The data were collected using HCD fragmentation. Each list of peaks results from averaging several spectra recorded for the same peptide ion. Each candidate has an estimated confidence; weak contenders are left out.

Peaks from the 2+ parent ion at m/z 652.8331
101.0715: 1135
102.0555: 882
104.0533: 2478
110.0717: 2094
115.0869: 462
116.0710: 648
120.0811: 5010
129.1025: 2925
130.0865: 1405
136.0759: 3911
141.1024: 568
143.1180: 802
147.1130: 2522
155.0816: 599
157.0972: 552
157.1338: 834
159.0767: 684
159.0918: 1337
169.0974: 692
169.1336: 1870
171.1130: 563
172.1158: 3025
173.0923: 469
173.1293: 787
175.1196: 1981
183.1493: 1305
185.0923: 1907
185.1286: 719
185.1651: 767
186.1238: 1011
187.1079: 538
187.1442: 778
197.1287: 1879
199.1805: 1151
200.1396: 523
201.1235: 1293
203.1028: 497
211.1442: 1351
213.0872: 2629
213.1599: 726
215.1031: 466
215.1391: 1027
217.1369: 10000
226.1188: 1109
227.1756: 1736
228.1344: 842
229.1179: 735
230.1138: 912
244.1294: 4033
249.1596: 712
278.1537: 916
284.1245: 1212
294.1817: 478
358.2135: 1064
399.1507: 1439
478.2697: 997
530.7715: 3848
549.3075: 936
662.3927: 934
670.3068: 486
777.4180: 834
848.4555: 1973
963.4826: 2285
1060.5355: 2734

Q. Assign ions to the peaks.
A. 104.0533 (Imm-M), 129.1025 (y1-H2O), 130.0865 (y1-NH3), 147.1130 (y1), 217.1369 (a2), 278.1537 (y2), 284.1245 (int(PDA)), 399.1507 (int(PDAD)), 478.2697 (y4), 530.7715 (y10++), 549.3075 (y5), 662.3927 (y6), 777.4180 (y7), 848.4555 (y8), 963.4826 (y9), 1060.5355 (y10)

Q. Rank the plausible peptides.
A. MIPDADLASLMK
Probability: 99%

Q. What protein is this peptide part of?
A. HTH-type transcriptional regulator GalR (galR, P03024), residues 125 to 136.